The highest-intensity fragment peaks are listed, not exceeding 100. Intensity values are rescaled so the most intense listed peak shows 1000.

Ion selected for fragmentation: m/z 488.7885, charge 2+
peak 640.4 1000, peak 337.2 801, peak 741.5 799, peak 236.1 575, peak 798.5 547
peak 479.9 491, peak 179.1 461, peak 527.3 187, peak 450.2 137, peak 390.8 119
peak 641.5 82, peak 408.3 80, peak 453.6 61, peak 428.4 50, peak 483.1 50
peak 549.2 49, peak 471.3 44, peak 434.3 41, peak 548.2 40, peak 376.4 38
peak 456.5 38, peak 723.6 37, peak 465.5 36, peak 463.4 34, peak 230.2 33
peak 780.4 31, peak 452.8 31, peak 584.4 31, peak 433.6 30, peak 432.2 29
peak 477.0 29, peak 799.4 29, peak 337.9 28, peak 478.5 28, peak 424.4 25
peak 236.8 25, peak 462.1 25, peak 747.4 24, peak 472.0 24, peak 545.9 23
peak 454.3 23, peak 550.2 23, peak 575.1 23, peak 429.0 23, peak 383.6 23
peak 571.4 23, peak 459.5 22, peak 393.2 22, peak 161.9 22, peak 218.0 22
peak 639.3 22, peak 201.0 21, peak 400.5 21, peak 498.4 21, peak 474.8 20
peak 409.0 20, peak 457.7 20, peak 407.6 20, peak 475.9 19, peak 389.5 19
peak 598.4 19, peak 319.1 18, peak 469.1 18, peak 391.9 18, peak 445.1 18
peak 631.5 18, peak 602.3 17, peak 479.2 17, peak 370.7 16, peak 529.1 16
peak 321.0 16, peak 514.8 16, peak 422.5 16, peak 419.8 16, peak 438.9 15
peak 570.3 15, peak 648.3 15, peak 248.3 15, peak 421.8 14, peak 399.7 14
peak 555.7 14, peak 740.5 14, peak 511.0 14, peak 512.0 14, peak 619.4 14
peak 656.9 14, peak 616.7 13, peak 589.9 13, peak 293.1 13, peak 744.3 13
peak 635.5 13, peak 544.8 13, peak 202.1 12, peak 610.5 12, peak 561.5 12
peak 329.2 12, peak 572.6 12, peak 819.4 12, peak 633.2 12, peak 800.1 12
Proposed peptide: (tmt)-VVVITGC(cam) 0.85; else (tmt)-VVVLTGC(cam) 0.10
Formula: C40[13C]4H78N9[15N]O12S
Theoretical neutral mass: 975.5626 Da
Bond coverage: 5 of 6
Peptide ends: one end was not made by the enzyme
Annotated peaks, taking the likeliest candidate:
y1+: 179.1
y2-H2O+: 218.0
y2+: 236.1
y3+: 337.2
b2+: 428.4
y4-H2O+: 432.2
y4+: 450.2
precursor-H2O++: 479.9
b3+: 527.3
y5+: 549.2
y5+ 13C: 550.2
b4+: 640.4
b4+ 13C: 641.5
b5-H2O+: 723.6
b5+: 741.5
b6+: 798.5
b6+ 13C: 799.4

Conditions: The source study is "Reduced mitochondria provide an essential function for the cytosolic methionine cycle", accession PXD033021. Sample: Paratrimastix pyriformis. The sample: material: cells; tmt channels: differential centrifugation subcellular fractions (LOPIT). Digestion enzyme: trypsin. Setup: Orbitrap Fusion, CID. Low-resolution MS/MS; allow 0.5 m/z on fragment masses.